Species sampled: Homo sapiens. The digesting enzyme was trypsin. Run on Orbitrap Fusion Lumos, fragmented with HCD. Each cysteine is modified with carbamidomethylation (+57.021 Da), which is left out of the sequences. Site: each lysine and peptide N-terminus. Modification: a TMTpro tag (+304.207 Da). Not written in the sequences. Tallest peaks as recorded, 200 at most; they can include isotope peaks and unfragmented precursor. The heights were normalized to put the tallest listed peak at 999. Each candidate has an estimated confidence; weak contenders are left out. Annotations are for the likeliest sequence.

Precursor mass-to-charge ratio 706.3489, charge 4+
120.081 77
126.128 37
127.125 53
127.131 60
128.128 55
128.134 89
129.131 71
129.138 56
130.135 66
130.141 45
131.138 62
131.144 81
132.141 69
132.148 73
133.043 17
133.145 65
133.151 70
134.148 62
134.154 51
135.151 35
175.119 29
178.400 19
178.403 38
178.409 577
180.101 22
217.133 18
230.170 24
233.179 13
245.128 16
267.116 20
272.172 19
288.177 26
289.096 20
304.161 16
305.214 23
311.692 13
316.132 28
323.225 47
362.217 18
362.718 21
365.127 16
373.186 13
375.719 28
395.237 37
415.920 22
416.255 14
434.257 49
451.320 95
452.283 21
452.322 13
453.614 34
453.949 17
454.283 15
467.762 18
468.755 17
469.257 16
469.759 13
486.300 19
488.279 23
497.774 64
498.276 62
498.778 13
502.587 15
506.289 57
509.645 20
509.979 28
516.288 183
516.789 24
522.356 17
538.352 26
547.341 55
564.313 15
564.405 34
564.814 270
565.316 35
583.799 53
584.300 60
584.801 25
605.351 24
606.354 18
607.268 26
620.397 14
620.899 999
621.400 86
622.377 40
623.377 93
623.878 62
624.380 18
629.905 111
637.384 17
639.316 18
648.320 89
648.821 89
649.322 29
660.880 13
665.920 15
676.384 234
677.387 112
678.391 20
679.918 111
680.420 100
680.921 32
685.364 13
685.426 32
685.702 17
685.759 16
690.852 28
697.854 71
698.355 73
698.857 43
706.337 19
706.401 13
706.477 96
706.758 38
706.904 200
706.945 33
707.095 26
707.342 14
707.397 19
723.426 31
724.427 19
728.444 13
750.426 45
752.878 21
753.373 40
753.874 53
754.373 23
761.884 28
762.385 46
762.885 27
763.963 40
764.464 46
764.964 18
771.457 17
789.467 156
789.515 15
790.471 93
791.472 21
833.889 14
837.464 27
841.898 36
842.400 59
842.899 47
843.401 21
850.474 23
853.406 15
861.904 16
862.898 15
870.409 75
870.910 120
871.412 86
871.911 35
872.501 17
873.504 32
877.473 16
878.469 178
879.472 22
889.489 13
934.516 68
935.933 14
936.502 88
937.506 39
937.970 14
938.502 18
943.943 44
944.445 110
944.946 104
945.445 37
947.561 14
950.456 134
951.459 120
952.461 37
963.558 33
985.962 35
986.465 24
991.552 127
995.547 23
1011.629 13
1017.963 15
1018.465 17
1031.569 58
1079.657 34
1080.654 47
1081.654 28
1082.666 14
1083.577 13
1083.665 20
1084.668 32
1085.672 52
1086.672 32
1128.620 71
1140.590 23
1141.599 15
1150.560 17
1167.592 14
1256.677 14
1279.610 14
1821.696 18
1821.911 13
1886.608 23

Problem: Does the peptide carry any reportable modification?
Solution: Yes. Modification entry: oxidation on M5.

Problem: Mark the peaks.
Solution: 175.119 y1 | 272.172 y2 | 622.377 y5 | 311.692 y5²⁺ | 723.426 y6 | 362.217 y6²⁺ | 497.774 y9²⁺ | 583.799 y11²⁺ | 648.320 y12²⁺ | 697.854 y13²⁺ | 761.884 y14²⁺ | 841.898 y15²⁺ | 870.409 y16²⁺ | 943.943 y17²⁺ | 434.257 b1 | 547.341 b2 | 676.384 b3 | 789.467 b4 | 936.502 b5 | 1083.577 b6 | 1140.590 b7 | 605.351 y5-NH3 | 639.316 y12-H2O²⁺ | 752.878 y14-H2O²⁺ | 753.373 y14-NH3²⁺ | 861.904 y16-NH3²⁺ | 771.457 b4-H2O | 872.501 b5-CH4SO | 365.127 int FGC | 120.081 F immonium | 133.043 C(cam) immonium | 305.214 tag ion | 126.128 reporter ion | 127.125 reporter ion | 127.131 reporter ion | 128.128 reporter ion | 128.134 reporter ion | 129.131 reporter ion | 129.138 reporter ion | 130.135 reporter ion | 130.141 reporter ion | 131.138 reporter ion | 131.144 reporter ion | 132.141 reporter ion | 132.148 reporter ion | 133.145 reporter ion | 133.151 reporter ion | 134.148 reporter ion | 134.154 reporter ion | 135.151 reporter ion | 498.276 y9²⁺ M+1 | 498.778 y9²⁺ M+2 | 584.300 y11²⁺ M+1 | 584.801 y11²⁺ M+2 | 606.354 y5-NH3 M+1 | 648.821 y12²⁺ M+1 | 649.322 y12²⁺ M+2 | 677.387 b3 M+1 | 678.391 b3 M+2 | 698.355 y13²⁺ M+1 | 698.857 y13²⁺ M+2 | 724.427 y6 M+1 | 753.874 y14-NH3²⁺ M+1 | 754.373 y14-NH3²⁺ M+2 | 762.385 y14²⁺ M+1 | 762.885 y14²⁺ M+2 | 790.471 b4 M+1 | 791.472 b4 M+2 | 842.400 y15²⁺ M+1 | 842.899 y15²⁺ M+2 | 843.401 y15²⁺ M+3 | 870.910 y16²⁺ M+1 | 871.412 y16²⁺ M+2 | 871.911 y16²⁺ M+3 | 937.506 b5 M+1 | 938.502 b5 M+2 | 1141.599 b7 M+1

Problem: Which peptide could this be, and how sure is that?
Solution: ELELM[Oxidation]FGCQVEGDAAETPPRPR, 0.99

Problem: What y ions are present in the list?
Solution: y1, y2, y5, y6, y9, y11, y12, y13, y14, y15, y16 and y17.

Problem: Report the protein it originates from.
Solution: Dual specificity mitogen-activated protein kinase kinase 1 (MAP2K1, Q02750), residues 270 to 291.

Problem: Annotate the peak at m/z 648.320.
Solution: Assignment for m/z 648.320: y12²⁺, i.e. the last 12 residues (EGDAAETPPRPR), charge 2+.